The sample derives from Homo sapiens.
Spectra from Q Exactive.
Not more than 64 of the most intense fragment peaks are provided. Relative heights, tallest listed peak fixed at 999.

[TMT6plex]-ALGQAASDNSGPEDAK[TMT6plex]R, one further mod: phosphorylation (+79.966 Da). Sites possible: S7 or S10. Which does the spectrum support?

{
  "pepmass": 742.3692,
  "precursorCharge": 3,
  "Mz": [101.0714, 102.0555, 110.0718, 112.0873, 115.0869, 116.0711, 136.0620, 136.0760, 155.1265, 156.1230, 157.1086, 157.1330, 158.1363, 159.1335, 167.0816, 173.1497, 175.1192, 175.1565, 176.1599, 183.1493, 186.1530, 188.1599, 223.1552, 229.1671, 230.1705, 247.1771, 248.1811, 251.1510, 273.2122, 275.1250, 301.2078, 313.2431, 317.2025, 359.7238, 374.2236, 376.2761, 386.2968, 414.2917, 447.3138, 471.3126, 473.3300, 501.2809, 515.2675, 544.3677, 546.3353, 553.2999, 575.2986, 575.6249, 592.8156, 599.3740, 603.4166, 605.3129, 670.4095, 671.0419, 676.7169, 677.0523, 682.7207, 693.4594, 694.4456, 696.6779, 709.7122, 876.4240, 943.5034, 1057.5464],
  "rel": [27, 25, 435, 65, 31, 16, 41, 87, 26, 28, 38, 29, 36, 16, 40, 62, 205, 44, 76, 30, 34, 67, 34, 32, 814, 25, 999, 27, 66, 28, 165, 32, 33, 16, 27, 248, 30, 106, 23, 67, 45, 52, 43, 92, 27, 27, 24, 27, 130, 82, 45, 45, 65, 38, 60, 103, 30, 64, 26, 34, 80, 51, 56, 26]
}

So it is S10: [TMT6plex]-ALGQAASDNS[Phospho]GPEDAK[TMT6plex]R. Judged by b8+ at 943.5034 and b9+ at 1057.5464, the fit is to S10 and not to S7.

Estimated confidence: secure
What each peak is:
101.07	Imm-Q
102.06	Imm-E
112.09	Imm-R-NH3
157.11	y1-H2O+
175.12	y1+
230.17	whole tag
273.21	a1+
301.21	b1+
359.72	y4++
386.30	a2+
414.29	b2+
471.31	b3+
501.28	y7++
592.82	y9-H3PO4++
599.37	b4+
603.42	y3+
670.41	b5+
709.71	precursor-H3PO4+++
943.50	b8+
1057.55	b9+